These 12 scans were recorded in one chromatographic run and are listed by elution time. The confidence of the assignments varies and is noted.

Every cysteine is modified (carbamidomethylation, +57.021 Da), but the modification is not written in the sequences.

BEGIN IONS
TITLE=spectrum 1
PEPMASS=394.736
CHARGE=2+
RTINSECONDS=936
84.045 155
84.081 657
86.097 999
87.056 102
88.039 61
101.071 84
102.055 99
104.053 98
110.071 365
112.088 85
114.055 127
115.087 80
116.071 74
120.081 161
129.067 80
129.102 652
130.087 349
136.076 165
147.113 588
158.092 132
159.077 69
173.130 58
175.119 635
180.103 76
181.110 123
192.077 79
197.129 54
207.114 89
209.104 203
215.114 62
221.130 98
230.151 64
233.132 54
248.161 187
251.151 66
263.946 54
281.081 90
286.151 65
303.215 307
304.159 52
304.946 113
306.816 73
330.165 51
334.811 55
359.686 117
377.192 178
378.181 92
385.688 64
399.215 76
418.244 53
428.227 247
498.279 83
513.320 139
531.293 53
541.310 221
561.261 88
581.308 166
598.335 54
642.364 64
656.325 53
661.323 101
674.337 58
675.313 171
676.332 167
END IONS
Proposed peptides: not identified
Observed mass: 787.457 Da

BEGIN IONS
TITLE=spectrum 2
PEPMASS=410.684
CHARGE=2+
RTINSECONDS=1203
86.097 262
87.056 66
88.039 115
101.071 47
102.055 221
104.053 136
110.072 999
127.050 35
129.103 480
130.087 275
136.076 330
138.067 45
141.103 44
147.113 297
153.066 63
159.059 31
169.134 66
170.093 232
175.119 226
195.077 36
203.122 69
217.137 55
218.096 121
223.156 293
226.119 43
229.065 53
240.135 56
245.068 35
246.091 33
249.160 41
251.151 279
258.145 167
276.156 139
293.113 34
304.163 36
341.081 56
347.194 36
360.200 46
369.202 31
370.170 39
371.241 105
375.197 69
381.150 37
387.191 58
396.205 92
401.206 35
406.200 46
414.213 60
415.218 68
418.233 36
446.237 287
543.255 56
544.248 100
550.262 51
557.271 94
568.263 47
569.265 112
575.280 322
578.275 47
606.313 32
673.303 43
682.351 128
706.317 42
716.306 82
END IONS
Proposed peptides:
* NMEAAER 98%
Observed mass: 819.353 Da
Explained peaks: 87.056 a1, 102.055 imm(E), 104.053 imm(M), 175.119 y1, 218.096 a2, 229.065 b2-NH3, 246.091 b2, 304.163 y2, 375.197 y3, 446.237 y4, 557.271 y5-H2O, 575.280 y5, 706.317 y6

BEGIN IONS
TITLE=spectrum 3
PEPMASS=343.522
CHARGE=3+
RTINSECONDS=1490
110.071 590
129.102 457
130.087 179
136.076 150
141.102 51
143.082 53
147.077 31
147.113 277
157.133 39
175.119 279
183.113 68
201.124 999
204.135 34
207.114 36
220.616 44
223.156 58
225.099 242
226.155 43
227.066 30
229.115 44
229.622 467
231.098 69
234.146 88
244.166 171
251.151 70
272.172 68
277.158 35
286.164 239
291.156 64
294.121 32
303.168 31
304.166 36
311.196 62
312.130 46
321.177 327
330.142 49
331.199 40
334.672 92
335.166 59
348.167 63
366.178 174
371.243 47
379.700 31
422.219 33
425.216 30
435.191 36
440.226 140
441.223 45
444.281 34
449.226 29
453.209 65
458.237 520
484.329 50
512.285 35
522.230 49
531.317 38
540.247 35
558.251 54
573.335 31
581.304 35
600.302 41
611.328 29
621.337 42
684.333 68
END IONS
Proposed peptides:
* HLSDKSVSR 25%
* another sequence or form 75%
Observed mass: 1027.544 Da
Explained peaks: 110.071 imm(H), 175.119 y1, 223.156 a2, 251.151 b2, 291.156 b5(2+), 334.672 b6(2+), 425.216 a4, 453.209 b4, 581.304 b5

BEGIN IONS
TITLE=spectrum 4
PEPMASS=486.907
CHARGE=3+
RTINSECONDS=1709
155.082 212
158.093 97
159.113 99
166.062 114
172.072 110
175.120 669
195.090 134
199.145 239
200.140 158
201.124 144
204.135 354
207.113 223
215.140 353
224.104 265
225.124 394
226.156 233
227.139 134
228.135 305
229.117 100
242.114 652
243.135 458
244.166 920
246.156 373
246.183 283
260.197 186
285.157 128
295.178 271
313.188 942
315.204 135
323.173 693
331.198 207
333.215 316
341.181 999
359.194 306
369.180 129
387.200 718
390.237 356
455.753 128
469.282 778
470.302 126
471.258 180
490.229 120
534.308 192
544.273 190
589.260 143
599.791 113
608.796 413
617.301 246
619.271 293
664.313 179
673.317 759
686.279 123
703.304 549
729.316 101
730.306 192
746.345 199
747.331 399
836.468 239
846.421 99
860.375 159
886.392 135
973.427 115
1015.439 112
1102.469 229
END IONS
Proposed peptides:
* IEEVRENEESPK 85%
* another sequence or form 15%
Observed mass: 1457.699 Da
Explained peaks: 215.140 a2, 225.124 b2-H2O, 226.156 y2-H2O, 227.139 y2-NH3, 243.135 b2, 244.166 y2, 313.188 y3-H2O, 331.198 y3, 544.273 y9(2+), 599.791 y10-H2O(2+), 608.796 y10(2+), 664.313 y11-H2O(2+), 673.317 y11(2+)

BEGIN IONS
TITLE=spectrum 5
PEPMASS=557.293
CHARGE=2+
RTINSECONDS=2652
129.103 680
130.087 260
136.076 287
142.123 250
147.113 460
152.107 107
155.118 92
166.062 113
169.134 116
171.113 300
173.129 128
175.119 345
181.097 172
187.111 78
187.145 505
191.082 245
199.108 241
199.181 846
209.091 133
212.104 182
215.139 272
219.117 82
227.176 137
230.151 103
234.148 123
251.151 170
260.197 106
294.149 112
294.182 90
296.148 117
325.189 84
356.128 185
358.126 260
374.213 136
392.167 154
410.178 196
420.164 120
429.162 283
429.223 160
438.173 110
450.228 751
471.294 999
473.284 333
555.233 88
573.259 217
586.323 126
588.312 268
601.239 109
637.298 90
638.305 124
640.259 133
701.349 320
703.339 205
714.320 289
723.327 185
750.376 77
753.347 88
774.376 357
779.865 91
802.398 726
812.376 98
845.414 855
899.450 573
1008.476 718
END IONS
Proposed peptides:
* LTPTDDPNLK 99%
Observed mass: 1112.571 Da
Explained peaks: 129.103 y1-H2O, 130.087 y1-NH3, 147.113 y1, 187.145 a2, 215.139 b2, 260.197 y2, 294.182 b3-H2O, 325.189 internal PNL, 429.162 internal PTDD, 450.228 y8(2+), 471.294 y4, 586.323 y5, 640.259 internal PTDDPN, 701.349 y6, 802.398 y7, 899.450 y8
Looks chimeric with: LIEGNHYAADDVAQR (3+, m/z 557.94): 175.119 y1, 227.176 b2, 374.213 y3, 473.284 y4, 588.312 y5, 703.339 y6, 774.376 y7, 845.414 y8, 1008.476 y9

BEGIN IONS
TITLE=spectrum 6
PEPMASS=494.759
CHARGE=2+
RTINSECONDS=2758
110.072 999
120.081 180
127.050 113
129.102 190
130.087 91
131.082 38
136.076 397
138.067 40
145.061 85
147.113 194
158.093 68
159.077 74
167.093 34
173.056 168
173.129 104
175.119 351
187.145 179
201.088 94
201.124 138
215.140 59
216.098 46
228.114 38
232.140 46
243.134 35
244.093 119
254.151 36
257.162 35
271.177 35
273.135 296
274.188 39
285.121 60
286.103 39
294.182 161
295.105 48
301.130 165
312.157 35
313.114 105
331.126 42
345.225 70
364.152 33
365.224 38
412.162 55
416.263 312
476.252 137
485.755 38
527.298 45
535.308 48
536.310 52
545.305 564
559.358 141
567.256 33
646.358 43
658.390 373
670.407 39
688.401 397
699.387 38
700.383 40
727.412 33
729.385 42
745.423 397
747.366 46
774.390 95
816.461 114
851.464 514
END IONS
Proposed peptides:
* GDASLEAAVR 99%
Observed mass: 987.503 Da
Explained peaks: 145.061 a2, 158.093 y1-NH3, 173.056 b2, 175.119 y1, 216.098 a3, 244.093 b3, 257.162 y2-NH3, 274.188 y2, 313.114 b4-H2O, 331.126 b4, 345.225 y3, 416.263 y4, 485.755 parent-H2O(2+), 527.298 y5-H2O, 545.305 y5, 658.390 y6, 727.412 y7-H2O, 745.423 y7, 816.461 y8

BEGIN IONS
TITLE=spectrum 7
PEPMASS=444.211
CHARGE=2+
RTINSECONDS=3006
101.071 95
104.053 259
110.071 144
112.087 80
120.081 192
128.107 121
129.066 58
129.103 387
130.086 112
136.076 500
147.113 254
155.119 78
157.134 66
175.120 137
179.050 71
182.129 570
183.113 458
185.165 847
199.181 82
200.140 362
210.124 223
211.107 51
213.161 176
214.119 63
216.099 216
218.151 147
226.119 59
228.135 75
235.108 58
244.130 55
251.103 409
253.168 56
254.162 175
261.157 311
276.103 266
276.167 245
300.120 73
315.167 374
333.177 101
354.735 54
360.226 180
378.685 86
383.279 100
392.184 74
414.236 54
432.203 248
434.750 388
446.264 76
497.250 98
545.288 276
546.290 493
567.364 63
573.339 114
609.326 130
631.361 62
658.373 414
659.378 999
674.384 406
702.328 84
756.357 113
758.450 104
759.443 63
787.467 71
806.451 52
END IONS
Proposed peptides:
* DYYLDAK 90%
Observed mass: 886.407 Da
Explained peaks: 129.103 y1-H2O, 130.086 y1-NH3, 136.076 imm(Y), 147.113 y1, 200.140 y2-H2O, 218.151 y2, 251.103 a2, 315.167 y3-H2O, 333.177 y3, 446.264 y4, 609.326 y5

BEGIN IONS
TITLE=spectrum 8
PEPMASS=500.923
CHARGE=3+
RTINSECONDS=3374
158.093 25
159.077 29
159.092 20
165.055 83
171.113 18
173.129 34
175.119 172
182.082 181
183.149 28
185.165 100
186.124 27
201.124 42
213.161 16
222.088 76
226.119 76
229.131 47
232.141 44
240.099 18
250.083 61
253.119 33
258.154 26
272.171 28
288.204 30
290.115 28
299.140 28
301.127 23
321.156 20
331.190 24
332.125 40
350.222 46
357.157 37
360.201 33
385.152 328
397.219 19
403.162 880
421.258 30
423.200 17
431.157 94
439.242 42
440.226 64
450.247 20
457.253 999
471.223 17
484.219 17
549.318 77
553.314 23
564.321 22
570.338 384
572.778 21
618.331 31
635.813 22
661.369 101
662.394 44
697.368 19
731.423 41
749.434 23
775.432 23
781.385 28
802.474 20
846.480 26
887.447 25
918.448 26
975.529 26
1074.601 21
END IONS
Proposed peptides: no peptide assigned
Observed mass: 1499.747 Da

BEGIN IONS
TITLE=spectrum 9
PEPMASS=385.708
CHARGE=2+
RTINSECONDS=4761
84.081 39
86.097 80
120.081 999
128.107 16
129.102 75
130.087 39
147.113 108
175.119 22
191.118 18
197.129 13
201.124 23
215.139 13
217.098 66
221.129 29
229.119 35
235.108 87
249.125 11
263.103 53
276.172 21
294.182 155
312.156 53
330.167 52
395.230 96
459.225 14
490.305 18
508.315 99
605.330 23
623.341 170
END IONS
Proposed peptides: unidentified
Observed mass: 769.401 Da

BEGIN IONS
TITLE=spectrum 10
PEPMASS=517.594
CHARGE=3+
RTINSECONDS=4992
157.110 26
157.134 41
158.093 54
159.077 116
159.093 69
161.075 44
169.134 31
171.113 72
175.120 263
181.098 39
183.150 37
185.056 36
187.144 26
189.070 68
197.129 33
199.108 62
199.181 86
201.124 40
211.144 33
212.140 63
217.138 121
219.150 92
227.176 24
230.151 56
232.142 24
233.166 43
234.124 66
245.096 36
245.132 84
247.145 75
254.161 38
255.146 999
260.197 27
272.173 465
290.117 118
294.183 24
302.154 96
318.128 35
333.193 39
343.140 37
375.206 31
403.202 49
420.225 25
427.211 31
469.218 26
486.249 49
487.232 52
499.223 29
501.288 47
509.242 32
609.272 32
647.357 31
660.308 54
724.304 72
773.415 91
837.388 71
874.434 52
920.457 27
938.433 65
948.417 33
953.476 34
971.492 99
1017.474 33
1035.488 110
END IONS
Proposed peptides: no confident match
Observed mass: 1549.760 Da

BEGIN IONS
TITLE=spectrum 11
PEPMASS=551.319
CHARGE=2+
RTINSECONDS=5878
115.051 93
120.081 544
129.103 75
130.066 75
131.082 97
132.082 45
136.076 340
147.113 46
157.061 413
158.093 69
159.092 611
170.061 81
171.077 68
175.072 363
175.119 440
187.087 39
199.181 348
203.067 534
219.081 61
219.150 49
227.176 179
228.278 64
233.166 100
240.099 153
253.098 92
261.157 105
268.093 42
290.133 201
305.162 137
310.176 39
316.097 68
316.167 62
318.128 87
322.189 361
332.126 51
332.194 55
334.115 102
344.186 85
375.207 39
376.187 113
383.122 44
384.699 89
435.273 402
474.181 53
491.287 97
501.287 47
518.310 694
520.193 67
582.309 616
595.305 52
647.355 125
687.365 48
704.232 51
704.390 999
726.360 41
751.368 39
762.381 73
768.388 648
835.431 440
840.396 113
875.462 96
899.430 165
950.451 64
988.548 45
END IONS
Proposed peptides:
* LLLTDDQRK 45%
* another sequence or form 55%
Observed mass: 1100.623 Da
Explained peaks: 129.103 y1-H2O, 147.113 y1, 199.181 a2, 227.176 b2, 762.381 y6, 875.462 y7, 988.548 y8
Looks chimeric with: SDMWM(ox)IFR (2+, m/z 551.25): 175.119 y1, 203.067 b2, 322.189 y2, 435.273 y3, 520.193 b4, 582.309 y4, 768.388 y5, 899.430 y6

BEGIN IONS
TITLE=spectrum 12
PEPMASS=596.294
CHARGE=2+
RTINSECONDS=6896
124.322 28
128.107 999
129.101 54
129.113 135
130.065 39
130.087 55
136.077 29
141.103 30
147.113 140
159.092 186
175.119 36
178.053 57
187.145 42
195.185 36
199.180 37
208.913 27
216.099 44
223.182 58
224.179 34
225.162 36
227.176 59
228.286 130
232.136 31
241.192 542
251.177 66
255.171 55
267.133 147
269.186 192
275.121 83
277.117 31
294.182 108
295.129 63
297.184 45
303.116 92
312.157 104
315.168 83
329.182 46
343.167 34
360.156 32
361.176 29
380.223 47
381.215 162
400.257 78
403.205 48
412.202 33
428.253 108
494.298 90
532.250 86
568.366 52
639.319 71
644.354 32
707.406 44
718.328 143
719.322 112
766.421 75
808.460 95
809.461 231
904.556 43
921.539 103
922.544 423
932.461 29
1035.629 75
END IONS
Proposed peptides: not identified
Observed mass: 1190.573 Da

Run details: The sample analysed here came from Bombyx mori. Experimental condition: material: whole animal; time: pupa, day 3 post-pupation; stage: pupa. Protein digestion was performed with trypsin. Acquired on Orbitrap Exploris 480 with HCD.